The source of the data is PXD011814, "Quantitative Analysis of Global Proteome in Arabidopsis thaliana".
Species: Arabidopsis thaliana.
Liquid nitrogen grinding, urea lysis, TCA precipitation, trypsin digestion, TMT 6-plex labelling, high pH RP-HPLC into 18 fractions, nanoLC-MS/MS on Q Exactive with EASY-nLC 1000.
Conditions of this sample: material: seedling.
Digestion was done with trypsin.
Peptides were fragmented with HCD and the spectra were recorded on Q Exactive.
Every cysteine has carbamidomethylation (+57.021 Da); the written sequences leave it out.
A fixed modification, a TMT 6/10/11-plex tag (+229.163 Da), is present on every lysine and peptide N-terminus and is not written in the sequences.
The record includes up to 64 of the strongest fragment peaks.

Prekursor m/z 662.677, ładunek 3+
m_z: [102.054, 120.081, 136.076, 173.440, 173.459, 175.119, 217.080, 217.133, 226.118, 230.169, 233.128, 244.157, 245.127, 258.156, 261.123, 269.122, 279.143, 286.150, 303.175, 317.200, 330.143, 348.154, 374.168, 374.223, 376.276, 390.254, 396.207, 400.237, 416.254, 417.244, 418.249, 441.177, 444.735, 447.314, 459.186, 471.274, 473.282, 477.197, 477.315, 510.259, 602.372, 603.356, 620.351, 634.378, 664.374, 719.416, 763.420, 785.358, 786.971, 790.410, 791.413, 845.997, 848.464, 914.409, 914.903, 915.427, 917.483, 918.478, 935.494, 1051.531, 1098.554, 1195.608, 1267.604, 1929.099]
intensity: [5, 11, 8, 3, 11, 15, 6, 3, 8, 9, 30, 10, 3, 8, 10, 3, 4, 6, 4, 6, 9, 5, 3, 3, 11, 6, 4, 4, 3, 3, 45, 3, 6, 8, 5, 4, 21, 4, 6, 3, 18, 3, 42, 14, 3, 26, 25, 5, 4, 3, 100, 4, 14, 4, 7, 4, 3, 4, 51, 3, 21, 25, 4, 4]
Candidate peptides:
1. STPFQ[Deamidated]PYSEVFGLQR - likely, 70%
2. STPFQ[Deamidated]PYSEVFGIQR - unlikely, 30%
Neutral mass: 1985.009 Da
Assigned peaks, taking the likeliest candidate: 102.054 = Imm-E, 120.081 = Imm-F, 136.076 = Imm-Y, 175.119 = y1, 217.080 = int(SE), 217.133 = int(PF-CO), 230.169 = cleaved tag, 233.128 = int(PY-CO), 245.127 = int(PF), 261.123 = int(PY), 286.150 = y2-NH3, 303.175 = y2, 317.200 = b1, 330.143 = int(PYS-H2O), 348.154 = int(PYS), 374.168 = int(PFQ[Deamidated]), 390.254 = a2, 400.237 = b2-H2O, 418.249 = b2, 473.282 = y4, 477.197 = int(Q[Deamidated]PYS), 620.351 = y5, 719.416 = y6, 763.420 = a5, 791.413 = b5, 848.464 = y7, 917.483 = y8-H2O, 935.494 = y8, 1051.531 = b7, 1098.554 = y9, 1195.608 = y10, 1267.604 = b9